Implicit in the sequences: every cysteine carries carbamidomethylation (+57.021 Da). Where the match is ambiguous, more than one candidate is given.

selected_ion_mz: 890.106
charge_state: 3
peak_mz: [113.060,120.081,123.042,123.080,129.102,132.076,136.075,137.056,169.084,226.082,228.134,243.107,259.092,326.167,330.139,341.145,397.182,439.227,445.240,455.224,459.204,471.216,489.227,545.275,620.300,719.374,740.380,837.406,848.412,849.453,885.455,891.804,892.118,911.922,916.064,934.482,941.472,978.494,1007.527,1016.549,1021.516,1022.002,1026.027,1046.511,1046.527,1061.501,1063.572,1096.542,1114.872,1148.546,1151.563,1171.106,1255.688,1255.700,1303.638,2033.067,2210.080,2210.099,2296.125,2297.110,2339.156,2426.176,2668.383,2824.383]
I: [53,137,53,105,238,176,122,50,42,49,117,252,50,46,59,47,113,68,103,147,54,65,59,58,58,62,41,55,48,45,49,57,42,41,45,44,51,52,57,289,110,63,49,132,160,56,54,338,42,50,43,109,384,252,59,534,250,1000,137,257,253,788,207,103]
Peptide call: NQSFCPTVNLDKLW[+31.9898]TLVSEQTR
ID confidence: 40%
Fragment matches: y5 (620.30) | y6 +V (719.37) | y9 +W[+31.9898]TL (1151.56) | y17++ (1016.55) | y18++ +C (1096.54) | y19 +F (2339.16) | y20 +S (2426.18) | b2 +NQ (243.11) | b3 +S (330.14) | y17-H2O++ (1007.53) | b2-NH3 (226.08) | b4-H2O (459.20) | Imm-F (120.08)

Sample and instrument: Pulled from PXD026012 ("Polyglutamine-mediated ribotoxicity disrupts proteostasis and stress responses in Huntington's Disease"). The study covers Homo sapiens and Mus musculus. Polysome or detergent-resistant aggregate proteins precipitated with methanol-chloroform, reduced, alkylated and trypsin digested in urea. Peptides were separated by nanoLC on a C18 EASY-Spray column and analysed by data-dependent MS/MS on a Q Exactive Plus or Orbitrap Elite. Protein digestion was performed with trypsin. Fragments with a clear isotope pattern were recalculated as singly charged ions.